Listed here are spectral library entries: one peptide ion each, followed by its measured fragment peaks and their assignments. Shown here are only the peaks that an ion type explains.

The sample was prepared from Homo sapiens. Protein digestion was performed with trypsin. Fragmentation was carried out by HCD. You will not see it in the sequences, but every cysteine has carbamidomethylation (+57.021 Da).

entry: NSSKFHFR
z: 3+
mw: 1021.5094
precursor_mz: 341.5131
# m/z (Th)	Int.	Annotation
110.073	14	H immonium
120.082	12	F immonium
147.078	4	internal SS-CO
157.062	11	internal SS-H2O
174.089	7	a2
175.072	4	internal SS
175.121	22	y1
198.126	3	internal SK-H2O
202.084	4	b2
216.136	12	internal SK
230.129	15	y3++
295.147	10	y4-NH3++
303.499	4	y7+++
303.664	22	y4++
305.165	5	y2-NH3
322.190	50	y2
335.838	9	prec-NH3+++
359.198	9	y5-NH3++
367.712	21	y5++
402.223	5	y6-H2O++
411.228	57	y6++
442.221	16	y3-NH3
445.740	8	y7-H2O++
450.238	6	internal SSKF
454.745	70	y7++
459.250	77	y3
589.296	4	y4-NH3
606.320	100	y4
734.414	12	y5
Posterior probability: 0.99